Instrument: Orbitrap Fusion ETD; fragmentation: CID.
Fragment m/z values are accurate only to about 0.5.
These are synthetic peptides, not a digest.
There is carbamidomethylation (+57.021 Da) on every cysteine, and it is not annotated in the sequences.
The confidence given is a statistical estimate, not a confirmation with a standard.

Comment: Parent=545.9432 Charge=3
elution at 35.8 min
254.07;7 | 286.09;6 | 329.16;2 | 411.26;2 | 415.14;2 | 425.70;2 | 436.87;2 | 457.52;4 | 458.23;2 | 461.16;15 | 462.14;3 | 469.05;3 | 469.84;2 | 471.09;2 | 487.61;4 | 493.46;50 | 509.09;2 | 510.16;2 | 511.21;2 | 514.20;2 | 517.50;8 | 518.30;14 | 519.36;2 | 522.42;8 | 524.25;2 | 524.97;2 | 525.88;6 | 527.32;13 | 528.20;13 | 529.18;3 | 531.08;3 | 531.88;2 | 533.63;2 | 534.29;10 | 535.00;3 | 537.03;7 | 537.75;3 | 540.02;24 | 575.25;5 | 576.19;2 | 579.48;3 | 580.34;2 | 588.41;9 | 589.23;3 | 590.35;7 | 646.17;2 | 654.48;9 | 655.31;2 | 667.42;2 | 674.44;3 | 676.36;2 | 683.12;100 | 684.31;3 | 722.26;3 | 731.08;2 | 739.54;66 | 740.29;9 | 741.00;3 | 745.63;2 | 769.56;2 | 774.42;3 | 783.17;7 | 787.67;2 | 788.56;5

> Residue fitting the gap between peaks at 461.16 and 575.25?
Measured gap 114.09 versus residue mass 114.04: a match to asparagine (N).

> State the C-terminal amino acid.
Lysine (K)

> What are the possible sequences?
ASIGQELSKFNPCGK
Reliability: confident

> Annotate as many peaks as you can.
y4 = 461.16 | y5 = 575.25 | y6 = 722.26 | y9²⁺ = 525.88 | y10²⁺ = 590.35 | y11²⁺ = 654.48 | y12²⁺ = 683.12 | y13²⁺ = 739.54 | y13³⁺ = 493.46 | b11²⁺ = 588.41 | p-H2O³⁺ = 540.02 | y4 isotope = 462.14 | y5 isotope = 576.19

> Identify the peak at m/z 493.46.
The signal at m/z 493.46 corresponds to y13³⁺, namely the last 13 residues (IGQELSKFNPCGK), charge 3+.

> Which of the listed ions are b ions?
b11.

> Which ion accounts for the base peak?
The signal at m/z 683.12 corresponds to y12²⁺, namely the last 12 residues (GQELSKFNPCGK), charge 2+.

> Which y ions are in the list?
y4, y5, y6, y9, y10, y11, y12 and y13.